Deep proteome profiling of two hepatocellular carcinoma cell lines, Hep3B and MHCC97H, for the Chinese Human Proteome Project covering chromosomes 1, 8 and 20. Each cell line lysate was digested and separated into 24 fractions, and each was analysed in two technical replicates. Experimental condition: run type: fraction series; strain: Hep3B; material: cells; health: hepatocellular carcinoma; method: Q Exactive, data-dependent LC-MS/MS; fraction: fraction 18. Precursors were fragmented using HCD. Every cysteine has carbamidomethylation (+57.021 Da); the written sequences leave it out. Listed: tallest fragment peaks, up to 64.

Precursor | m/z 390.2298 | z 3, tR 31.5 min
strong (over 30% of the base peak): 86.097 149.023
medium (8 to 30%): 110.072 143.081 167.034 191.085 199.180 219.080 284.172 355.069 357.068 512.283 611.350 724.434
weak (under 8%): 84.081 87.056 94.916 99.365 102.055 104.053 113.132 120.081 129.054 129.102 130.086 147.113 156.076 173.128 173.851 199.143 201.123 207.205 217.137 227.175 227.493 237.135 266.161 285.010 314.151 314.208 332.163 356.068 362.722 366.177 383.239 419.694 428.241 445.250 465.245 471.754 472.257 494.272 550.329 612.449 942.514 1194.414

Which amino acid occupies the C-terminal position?
K, that is, lysine.

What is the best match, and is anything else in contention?
LLSMLVEVHK
Certainty: firm, 99%

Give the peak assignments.
84.08 is imm K-NH3, 86.10 is imm L/I, 102.06 is imm E, 104.05 is imm M, 110.07 is imm H, 129.10 is y(1)-H2O, 130.09 is y(1)-NH3, 147.11 is y(1), 173.13 is internal LS-CO, 191.09 is internal SM-CO, 199.18 is a(2), 201.12 is internal LS, 219.08 is internal SM, 227.18 is b(2), 237.14 is internal VH, 266.16 is y(2)-H2O, 284.17 is y(2), 314.15 is internal LSM-H2O, 314.21 is b(3), 332.16 is internal LSM, 362.72 is y(6) 2+, 366.18 is internal EVH, 383.24 is y(3), 428.24 is y(7) 2+, 445.25 is b(4), 465.25 is internal VEVH, 471.75 is y(8) 2+, 472.26 is y(8) 2+ M+1, 494.27 is y(4)-H2O, 512.28 is y(4), 611.35 is y(5), 724.43 is y(6), 942.51 is y(8)